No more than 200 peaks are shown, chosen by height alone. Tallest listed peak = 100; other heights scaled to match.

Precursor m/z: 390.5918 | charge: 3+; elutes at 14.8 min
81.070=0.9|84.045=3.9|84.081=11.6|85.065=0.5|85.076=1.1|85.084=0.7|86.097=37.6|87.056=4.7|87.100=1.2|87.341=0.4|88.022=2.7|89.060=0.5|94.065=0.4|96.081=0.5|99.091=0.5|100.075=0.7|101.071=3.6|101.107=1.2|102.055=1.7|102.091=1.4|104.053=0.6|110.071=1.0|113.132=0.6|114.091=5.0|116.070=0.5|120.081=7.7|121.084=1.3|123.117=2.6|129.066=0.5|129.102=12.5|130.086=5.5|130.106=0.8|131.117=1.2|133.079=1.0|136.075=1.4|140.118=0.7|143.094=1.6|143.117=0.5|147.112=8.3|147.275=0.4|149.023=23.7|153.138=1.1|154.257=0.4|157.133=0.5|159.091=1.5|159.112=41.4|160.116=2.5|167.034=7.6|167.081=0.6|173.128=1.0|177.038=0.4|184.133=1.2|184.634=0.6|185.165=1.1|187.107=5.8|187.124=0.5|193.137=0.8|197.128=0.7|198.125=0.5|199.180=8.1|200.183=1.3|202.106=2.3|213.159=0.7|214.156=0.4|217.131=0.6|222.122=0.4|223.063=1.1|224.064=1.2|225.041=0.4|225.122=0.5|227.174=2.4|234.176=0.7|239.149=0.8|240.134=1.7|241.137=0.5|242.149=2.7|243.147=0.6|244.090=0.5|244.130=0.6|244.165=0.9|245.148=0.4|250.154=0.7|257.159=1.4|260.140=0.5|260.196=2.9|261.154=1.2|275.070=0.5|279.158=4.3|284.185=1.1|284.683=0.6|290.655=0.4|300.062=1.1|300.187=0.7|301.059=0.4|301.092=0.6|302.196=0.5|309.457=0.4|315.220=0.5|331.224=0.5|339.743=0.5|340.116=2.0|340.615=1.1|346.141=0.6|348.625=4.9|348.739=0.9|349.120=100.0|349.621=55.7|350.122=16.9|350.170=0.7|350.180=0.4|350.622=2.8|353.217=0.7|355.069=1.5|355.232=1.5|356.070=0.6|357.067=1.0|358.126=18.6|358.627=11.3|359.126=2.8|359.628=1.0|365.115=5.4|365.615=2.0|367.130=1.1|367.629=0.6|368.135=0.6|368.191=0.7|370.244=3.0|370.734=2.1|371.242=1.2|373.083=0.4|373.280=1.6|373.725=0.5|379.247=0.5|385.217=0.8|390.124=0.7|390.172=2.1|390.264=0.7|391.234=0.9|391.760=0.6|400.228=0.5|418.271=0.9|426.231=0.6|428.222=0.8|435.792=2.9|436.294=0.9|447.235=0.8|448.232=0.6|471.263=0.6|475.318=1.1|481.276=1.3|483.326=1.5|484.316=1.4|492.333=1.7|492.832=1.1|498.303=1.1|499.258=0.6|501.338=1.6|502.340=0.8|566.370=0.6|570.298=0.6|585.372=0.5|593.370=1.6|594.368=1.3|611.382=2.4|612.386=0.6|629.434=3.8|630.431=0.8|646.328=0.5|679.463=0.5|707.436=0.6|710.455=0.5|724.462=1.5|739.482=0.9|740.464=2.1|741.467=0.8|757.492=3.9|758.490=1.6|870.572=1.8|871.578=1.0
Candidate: SVLLQKQILK [0.99]
Chemical formula: C54H100N14O14
Calculated mass: 1168.7543 Da
Error: -0.7 ppm
Matched intensity: 32%
Bonds covered: 8 of 9
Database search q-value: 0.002
Species: Homo sapiens
Identified fragments: [(84.045, "imm. Q-NH3"), (84.081, "imm. K-NH3"), (85.084, "imm. K-NH3 13C"), (86.097, "imm. L/I"), (87.100, "imm. L/I 13C"), (101.071, "imm. Q"), (101.107, "imm. K"), (129.102, "y1-H2O"), (130.086, "y1-NH3"), (130.106, "y1-H2O 13C"), (147.112, "y1"), (159.112, "a2"), (160.116, "a2 13C"), (187.107, "b2"), (260.196, "y2"), (300.187, "b3"), (315.220, "y5(2+)"), (355.232, "int(LLQ)"), (370.244, "int(LQK)"), (370.734, "y6-NH3(2+)"), (371.242, "y6-NH3(2+) 13C"), (373.280, "y3"), (379.247, "y6(2+)"), (385.217, "int(QKQ)"), (435.792, "y7(2+)"), (436.294, "y7(2+) 13C"), (483.326, "y4-H2O"), (484.316, "y4-NH3"), (492.333, "y8(2+)"), (492.832, "y8(2+) 13C"), (498.303, "int(LQKQ)"), (501.338, "y4"), (502.340, "y4 13C"), (629.434, "y5"), (630.431, "y5 13C"), (740.464, "y6-NH3"), (741.467, "y6-NH3 13C"), (757.492, "y6"), (758.490, "y6 13C"), (870.572, "y7"), (871.578, "y7 13C")]

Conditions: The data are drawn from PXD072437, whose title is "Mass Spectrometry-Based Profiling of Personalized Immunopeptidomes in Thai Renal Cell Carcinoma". This one is from Homo sapiens. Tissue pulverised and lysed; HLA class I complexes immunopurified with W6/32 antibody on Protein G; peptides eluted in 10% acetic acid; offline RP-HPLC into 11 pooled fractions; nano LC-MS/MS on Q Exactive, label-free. Recorded for this sample: material: kidney tumour tissue; clinical group: renal cell carcinoma; extract: HLA class I immunopeptides (W6/32 immunoprecipitation); fraction: 3. Data were acquired on peptides that had not been treated with a protease. Measurements were performed with Q Exactive HF as the instrument.